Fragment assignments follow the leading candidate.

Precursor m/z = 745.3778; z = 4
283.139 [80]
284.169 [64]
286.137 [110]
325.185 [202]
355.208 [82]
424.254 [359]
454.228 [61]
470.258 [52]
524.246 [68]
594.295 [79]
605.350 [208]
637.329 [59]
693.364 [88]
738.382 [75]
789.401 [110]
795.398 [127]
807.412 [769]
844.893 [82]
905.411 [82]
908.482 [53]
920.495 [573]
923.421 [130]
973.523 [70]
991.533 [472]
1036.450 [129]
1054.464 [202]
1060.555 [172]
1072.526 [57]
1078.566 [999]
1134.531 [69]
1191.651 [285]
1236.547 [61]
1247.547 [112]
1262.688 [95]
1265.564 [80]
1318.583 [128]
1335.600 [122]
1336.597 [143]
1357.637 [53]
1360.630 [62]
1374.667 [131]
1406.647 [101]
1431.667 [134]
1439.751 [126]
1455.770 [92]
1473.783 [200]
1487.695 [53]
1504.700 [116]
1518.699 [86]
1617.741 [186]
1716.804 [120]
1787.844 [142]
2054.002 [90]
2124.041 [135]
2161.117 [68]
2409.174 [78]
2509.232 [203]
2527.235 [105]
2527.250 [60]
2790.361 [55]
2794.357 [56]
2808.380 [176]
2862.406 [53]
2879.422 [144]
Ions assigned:
- 283.139: int. PNA
- 284.169: y2
- 286.137: b3
- 355.208: y3
- 470.258: b5
- 605.350: y5
- 738.382: b8
- 789.401: y7-18
- 807.412: y7
- 908.482: b10
- 920.495: y8
- 973.523: y9-18
- 991.533: y9
- 1060.555: y10-18
- 1078.566: y10
- 1191.651: y11
- 1262.688: y12
- 1357.637: b14-17
- 1374.667: b14
- 1455.770: y14-18
- 1473.783: y14
- 1487.695: b15-18
- 1716.804: b17
- 1787.844: b18
- 2124.041: y20-18
- 2409.174: y23-17
- 2509.232: y24
- 2790.361: y27-18
- 2808.380: y27
- 2862.406: y28-17
- 2879.422: y28
Best match: VADALT[-18.0106]NAVAHVDDMPNALSALSDLHAHK
Match confidence: tentative, 40%
Could also be: VADALTNAVAHVD[-18.0106]DMPNALSALSDLHAHK - doubtful, 20%; VADALTNAVAHVDD[-18.0106]MPNALSALSDLHAHK - doubtful, 20%
Source protein: Hemoglobin subunit alpha (HBA1, P69905); Measured neutral mass: 2977.482 Da

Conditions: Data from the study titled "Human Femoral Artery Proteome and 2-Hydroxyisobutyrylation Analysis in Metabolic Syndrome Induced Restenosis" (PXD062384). Taxon: Homo sapiens. enzyme=trypsin. Instrument for these spectra: timsTOF Pro. The software merged each recognised isotope cluster into one peak at charge 1.